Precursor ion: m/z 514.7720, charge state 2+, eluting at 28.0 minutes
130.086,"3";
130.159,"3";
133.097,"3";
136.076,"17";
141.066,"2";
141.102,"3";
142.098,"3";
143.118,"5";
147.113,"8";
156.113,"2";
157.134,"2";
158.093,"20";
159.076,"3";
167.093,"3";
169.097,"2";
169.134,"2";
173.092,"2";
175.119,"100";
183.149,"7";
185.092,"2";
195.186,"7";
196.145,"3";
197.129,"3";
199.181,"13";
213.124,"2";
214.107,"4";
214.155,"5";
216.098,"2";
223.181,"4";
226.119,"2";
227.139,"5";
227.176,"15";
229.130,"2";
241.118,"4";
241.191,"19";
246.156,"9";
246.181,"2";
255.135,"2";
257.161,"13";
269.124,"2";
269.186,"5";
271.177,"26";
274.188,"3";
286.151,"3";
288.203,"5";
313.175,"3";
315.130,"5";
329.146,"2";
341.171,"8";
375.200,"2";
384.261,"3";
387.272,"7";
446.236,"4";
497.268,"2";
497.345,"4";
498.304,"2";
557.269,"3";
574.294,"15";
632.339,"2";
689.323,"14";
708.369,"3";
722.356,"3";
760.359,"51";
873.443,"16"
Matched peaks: 175.119 y1 | 760.359 y7 | 158.093 y1-NH3 | 241.191 a2 | 873.443 y8 | 574.294 y5 | 689.323 y6 | 246.156 y2 | 269.186 b2 | 315.130 ADQ internal | 446.236 y4 | 557.269 y5-NH3 | 229.130 y2-NH3 | 329.146 QAE internal | 375.200 y3
Rank 1: (+42.01)-LLADQAEAR, probability 99%
Modifications: acetylation on the N-terminus | Calculated mass: 1027.5298 Da | Bonds covered: 8 of 8 | From protein: Large ribosomal subunit protein eL19 (RPL19, P84098) | Species: Homo sapiens | Order taken from the database: none

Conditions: This sample is of Homo sapiens origin. The sample: clinical group: histologically normal; time: fetal; material: gut; extract: SDS-PAGE gel protein fractionation; method: gel fractionation, LTQ Orbitrap Velos; fraction: 19. Protease used: trypsin. Precursor fragmentation: HCD.